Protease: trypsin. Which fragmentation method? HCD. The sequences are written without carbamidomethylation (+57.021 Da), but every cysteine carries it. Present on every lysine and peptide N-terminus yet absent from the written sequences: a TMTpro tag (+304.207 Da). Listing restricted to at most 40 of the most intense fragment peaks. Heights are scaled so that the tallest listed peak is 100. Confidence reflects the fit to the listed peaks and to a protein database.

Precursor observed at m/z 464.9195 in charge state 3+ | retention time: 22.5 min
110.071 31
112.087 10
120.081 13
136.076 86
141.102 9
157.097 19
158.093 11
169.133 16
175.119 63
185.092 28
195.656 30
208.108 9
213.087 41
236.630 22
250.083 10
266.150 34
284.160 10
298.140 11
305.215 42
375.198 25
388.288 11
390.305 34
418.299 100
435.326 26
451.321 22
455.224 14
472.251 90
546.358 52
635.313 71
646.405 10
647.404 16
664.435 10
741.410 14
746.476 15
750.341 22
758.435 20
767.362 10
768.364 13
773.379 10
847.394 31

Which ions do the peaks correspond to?
* 175.119 = y1
* 375.198 = y3
* 472.251 = y4
* 236.630 = y4++
* 635.313 = y5
* 750.341 = y6
* 847.394 = y7
* 418.299 = b1
* 546.358 = b2
* 758.435 = b4
* 158.093 = y1-NH3
* 455.224 = y4-NH3
* 741.410 = b4-NH3
* 390.305 = a1
* 185.092 = int(PD-CO)
* 213.087 = int(PD)
* 298.140 = int(PAE)
* 112.087 = imm(R-NH3)
* 136.076 = imm(Y)
* 305.215 = whole tag

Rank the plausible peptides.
{"IQPDYPAER": "secure, 99%"}

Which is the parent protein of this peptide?
Histone deacetylase complex subunit SAP130 (SAP130, Q9H0E3), residues 445 to 453.

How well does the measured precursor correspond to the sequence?
-0.2 ppm, based on a calculated m/z of 464.9196.

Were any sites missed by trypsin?
None present.